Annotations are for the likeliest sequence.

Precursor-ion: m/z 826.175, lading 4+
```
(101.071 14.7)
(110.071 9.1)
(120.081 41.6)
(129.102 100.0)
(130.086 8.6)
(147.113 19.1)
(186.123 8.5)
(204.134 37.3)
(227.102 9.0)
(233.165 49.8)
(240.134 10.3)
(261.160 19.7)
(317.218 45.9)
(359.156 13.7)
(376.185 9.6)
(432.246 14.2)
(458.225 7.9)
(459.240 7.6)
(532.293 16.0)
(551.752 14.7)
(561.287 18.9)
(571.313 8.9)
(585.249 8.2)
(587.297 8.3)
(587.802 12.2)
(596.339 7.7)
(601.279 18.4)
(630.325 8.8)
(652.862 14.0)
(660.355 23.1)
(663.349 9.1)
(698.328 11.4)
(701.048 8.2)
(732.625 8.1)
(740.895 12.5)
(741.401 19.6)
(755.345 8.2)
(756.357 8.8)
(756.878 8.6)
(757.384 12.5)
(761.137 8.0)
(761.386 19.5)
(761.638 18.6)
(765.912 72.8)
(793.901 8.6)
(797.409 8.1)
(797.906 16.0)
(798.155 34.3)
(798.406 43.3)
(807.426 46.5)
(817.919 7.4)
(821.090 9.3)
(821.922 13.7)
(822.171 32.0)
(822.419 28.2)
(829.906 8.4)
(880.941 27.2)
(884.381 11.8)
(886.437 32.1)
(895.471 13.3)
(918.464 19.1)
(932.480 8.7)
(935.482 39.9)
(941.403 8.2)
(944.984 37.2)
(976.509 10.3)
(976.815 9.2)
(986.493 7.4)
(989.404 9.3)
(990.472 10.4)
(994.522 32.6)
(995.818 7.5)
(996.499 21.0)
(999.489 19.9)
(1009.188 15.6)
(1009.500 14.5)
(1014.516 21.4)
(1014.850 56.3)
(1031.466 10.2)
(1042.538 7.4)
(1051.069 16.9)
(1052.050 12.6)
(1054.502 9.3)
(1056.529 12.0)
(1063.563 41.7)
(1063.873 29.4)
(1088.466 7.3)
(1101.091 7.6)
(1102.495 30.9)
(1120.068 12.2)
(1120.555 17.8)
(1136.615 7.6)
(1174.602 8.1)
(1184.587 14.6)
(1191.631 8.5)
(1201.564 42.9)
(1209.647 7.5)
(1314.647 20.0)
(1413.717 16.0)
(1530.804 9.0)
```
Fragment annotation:
mz,ion
147.11,y1
204.13,y2
317.22,y3
432.25,y4
561.29,y5
660.36,y6
807.43,y7
935.48,y8
532.29,y9++
1191.63,y10
652.86,y11++
1530.80,y13
765.91,y13++
880.94,y15++
944.98,y16++
630.33,y16+++
994.52,y17++
663.35,y17+++
1051.07,y18++
701.05,y18+++
1209.65,y21++
895.47,y23+++
1014.52,y26+++
761.14,y26++++
797.91,y27++++
261.16,b2
376.19,b3
755.35,b6
884.38,b7
1031.47,b8
1102.50,b9
551.75,b9++
1201.56,b10
601.28,b10++
1314.65,b11
1413.72,b12
886.44,b15++
999.49,b17++
1120.07,b19++
995.82,b25+++
129.10,y1-H2O
130.09,y1-NH3
186.12,y2-H2O
918.46,y8-NH3
459.24,y8-H2O++
1174.60,y10-NH3
587.80,y10-NH3++
1042.54,y18-NH3++
990.47,b17-H2O++
233.17,a2
821.92,parent-NH3++++
227.10,PE internal
359.16,KDD internal
458.23,VKDD internal
596.34,PELQK internal
101.07,Imm-Q
110.07,Imm-H
120.08,Imm-F
761.39,y26++++ M+1
761.64,y26++++ M+2
798.16,y27++++ M+1
798.41,y27++++ M+2
822.17,parent-NH3++++ M+1
822.42,parent-NH3++++ M+2
1014.85,y26+++ M+1
Potential peptides:
- IFDNQHEFAVLVKDDPELQKQFVEDLGK	99%
Modified residues: none; Formula: C150H229N37O47; Calculated mass: 3300.6667 Da; Backbone bonds with an ion: 24 of 27; From protein: Tetratricopeptide repeat protein (Amuc_0965, B2UQR2); Position in protein: 488-515; Taxon: Akkermansia muciniphila; Measured neutral mass: 3300.671 Da

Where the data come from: This sample is of Akkermansia muciniphila ATCC BAA-835 origin. For digestion, trypsin was used. Instrument: Orbitrap Exploris 480 (fragmentation by HCD).